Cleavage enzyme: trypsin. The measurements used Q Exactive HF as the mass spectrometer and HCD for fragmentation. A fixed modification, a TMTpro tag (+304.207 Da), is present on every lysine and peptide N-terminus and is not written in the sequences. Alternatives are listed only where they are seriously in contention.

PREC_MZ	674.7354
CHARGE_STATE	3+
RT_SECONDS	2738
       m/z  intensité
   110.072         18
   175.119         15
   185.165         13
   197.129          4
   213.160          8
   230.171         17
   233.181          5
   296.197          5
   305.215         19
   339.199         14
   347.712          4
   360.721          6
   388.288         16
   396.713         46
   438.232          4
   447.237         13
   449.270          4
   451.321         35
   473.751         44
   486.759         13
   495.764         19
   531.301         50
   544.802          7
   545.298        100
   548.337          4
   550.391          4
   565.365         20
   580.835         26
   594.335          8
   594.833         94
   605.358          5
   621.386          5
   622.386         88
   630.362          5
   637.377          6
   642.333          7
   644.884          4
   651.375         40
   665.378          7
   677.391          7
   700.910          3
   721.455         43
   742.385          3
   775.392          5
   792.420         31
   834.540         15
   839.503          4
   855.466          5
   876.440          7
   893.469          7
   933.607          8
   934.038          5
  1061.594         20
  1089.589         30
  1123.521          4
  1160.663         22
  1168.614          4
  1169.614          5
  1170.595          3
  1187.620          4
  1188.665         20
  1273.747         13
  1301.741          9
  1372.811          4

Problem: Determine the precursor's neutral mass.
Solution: Taking the proton mass 1.00728 off the m/z and then multiplying by 3 gives 2021.184 Da.

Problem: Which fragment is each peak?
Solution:
451.32  y1 +K
565.37  y2 +N
622.39  y3 +G
721.46  y4 +V
834.54  y5 +L
933.61  y6 +V
449.27  y10+++
677.39  b3 +RTD
339.20  b3++
792.42  b4 +D
396.71  b4++
893.47  b5 +T
447.24  b5++
495.76  b6++ +P
1089.59  b7 +V
545.30  b7++
1188.67  b8 +V
594.83  b8++
1301.74  b9 +L
651.38  b9++
700.91  b10++ +V
548.34  y2-NH3
605.36  y3-NH3
775.39  b4-NH3
876.44  b5-NH3
438.23  b5-H2O++
486.76  b6-H2O++
1061.59  a7
1160.66  a8
1273.75  a9
185.17  internal VL-CO
197.13  internal PV
213.16  internal VL
296.20  internal PVV
305.22  whole tag

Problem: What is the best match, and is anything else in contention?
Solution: RTDDTPVVLVGNK (firm, 99%)